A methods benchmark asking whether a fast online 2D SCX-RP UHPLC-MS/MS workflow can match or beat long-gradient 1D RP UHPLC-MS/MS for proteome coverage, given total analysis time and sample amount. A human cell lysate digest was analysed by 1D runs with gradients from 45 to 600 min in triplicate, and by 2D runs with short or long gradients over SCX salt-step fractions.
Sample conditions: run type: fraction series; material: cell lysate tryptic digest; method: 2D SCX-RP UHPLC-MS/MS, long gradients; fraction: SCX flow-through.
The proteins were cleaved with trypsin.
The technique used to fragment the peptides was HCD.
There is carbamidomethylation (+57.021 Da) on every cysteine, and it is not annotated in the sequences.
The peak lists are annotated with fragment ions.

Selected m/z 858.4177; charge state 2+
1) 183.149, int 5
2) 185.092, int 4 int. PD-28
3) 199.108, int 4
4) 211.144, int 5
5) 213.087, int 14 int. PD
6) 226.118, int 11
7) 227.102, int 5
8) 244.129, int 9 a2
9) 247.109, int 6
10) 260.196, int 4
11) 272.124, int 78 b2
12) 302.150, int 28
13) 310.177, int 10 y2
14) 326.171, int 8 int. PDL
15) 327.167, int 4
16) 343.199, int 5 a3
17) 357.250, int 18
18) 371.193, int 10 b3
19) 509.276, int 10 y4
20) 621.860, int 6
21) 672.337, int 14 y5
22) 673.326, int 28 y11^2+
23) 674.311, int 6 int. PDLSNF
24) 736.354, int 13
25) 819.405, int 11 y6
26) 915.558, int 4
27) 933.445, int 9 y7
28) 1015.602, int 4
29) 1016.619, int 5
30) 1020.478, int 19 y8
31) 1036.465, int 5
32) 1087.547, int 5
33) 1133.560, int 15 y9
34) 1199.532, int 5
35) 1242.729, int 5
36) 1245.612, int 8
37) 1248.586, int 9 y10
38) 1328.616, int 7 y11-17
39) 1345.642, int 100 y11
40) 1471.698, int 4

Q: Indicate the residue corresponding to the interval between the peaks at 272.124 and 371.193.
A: Difference 99.069, in line with valine (V) (residue mass 99.068).

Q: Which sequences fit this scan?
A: (carb)-DLVPDLSNFYAQYK (confidence 99%)

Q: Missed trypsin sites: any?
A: Missed sites: 0.